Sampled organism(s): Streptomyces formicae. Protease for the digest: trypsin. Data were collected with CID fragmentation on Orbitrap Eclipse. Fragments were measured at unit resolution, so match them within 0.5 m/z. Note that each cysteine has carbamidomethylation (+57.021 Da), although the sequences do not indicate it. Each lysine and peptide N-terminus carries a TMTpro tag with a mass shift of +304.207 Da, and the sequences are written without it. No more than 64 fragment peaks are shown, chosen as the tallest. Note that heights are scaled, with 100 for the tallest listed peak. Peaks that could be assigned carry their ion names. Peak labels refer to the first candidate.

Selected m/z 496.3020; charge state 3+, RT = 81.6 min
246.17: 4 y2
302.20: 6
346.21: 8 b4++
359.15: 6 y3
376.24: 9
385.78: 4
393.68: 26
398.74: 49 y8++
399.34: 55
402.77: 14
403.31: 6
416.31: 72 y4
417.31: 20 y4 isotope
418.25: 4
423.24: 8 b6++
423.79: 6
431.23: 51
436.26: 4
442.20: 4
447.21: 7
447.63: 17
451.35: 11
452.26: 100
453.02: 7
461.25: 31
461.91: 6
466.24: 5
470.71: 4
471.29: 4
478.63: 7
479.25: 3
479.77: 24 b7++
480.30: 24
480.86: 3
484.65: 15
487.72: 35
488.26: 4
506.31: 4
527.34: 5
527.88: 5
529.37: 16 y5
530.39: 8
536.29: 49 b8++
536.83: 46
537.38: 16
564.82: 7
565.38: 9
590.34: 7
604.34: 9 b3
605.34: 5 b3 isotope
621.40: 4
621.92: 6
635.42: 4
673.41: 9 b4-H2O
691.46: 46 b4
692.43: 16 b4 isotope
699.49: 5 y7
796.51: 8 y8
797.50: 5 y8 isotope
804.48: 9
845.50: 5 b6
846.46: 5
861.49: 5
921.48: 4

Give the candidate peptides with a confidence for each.
1. LDASPGLLGIAR: secure, 99%

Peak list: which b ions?
b3, b4, b6, b7 and b8.

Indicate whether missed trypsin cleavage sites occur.
None were missed.

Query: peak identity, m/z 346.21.
The peak at m/z 346.21 is b4++: the first 4 residues (LDAS), charge 2+.